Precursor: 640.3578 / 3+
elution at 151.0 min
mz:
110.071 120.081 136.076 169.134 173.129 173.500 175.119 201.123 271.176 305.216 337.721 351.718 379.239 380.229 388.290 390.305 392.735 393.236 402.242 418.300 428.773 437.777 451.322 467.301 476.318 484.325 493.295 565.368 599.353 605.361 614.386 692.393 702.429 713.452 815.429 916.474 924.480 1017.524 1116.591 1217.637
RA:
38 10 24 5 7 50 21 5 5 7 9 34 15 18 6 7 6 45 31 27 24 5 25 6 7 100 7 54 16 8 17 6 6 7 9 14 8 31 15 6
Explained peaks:
* 175.119 = y1 +R
* 484.325 = y4 +PVI
* 599.353 = y5 +D
* 815.429 = y7 +TD
* 916.474 = y8 +T
* 1017.524 = y9 +T
* 1116.591 = y10 +V
* 1217.637 = y11 +T
* 418.300 = b1 +(tmtpro)-I
* 565.368 = b2 +F
* 702.429 = b3 +H
* 351.718 = b3++
* 402.242 = b4++ +T
* 271.176 = y2-NH3
* 467.301 = y4-NH3
* 393.236 = b4-H2O++
* 493.295 = b6-H2O++
* 390.305 = a1
* 173.129 = internal TV-CO
* 201.123 = internal TV
* 110.071 = imm. H
* 120.081 = imm. F
* 305.216 = whole tag
Peptide candidates:
1) (tmtpro)-IFHTVTTTDDPVIR (prob. 0.99)
Mods: a TMTpro tag on the N-terminus
Elemental formula: C80[13C]7H140N20[15N]2O26
Calculated monoisotopic mass: 1918.0485 Da
Precursor mass error: +1.6 ppm
Share of listed intensity explained: 68%
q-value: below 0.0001
Organism: Mus musculus

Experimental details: The sample originates from Mus musculus. Protease for the digest: trypsin. Data were collected with HCD fragmentation on Orbitrap Fusion.